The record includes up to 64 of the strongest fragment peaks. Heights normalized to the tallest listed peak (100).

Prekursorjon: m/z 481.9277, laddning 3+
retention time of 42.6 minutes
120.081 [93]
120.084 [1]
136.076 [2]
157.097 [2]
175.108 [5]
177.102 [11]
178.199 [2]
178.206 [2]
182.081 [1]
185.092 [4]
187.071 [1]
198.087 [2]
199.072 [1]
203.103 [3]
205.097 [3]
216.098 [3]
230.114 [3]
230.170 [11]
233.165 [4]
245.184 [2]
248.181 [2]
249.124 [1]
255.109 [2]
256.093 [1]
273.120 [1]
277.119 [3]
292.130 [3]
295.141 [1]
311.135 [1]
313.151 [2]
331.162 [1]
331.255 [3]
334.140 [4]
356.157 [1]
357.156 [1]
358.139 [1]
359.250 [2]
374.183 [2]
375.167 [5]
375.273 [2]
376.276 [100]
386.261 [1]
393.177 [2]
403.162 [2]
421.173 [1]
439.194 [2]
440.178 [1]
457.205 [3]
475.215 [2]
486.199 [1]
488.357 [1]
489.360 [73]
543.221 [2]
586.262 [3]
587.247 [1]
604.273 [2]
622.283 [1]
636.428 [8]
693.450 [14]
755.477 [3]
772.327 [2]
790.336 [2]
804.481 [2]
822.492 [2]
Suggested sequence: TTQSGFEGFLK[+229.1629] (0.99)
Modifications: a TMT 6/10/11-plex tag on K11; Matched intensity: 87%; Bonds covered: 8 of 10; Protein match: Uricase (Uox, P25688); Taxon: Mus musculus; Neutral mass: 1442.761 Da; Residues the ladder does not order: S4-G5
Ions assigned: 120.081 is Imm-F; 175.108 is a2; 177.102 is int. GF-CO; 185.092 is b2-H2O; 187.071 is int. EG; 198.087 is int. QS-H2O; 203.103 is b2; 205.097 is int. GF; 216.098 is int. QS; 230.114 is int. TQ; 230.170 is cleaved tag; 245.184 is y2++; 249.124 is int. FE-CO; 255.109 is int. QSG-H2O; 273.120 is int. QSG; 277.119 is int. FE; 292.130 is int. SGF; 313.151 is b3-H2O; 331.162 is b3; 334.140 is int. GFE; 359.250 is y1-NH3; 376.276 is y1; 421.173 is int. SGFE; 457.205 is b5-H2O; 475.215 is b5; 489.360 is y2; 604.273 is b6-H2O; 622.283 is b6; 636.428 is y3; 693.450 is y4; 790.336 is b8-H2O; 804.481 is y5-H2O; 822.492 is y5

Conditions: The sample originates from Mus musculus. Sample details: run type: fraction series; material: liver; genotype: Hlcs floxed; time: 24 h fasted; tmt mix: eGFP-injected control and iCre-injected Hlcs liver knockout; fraction: 1. The digesting enzyme was trypsin. MS instrument: Orbitrap Fusion Lumos | fragmentation: HCD.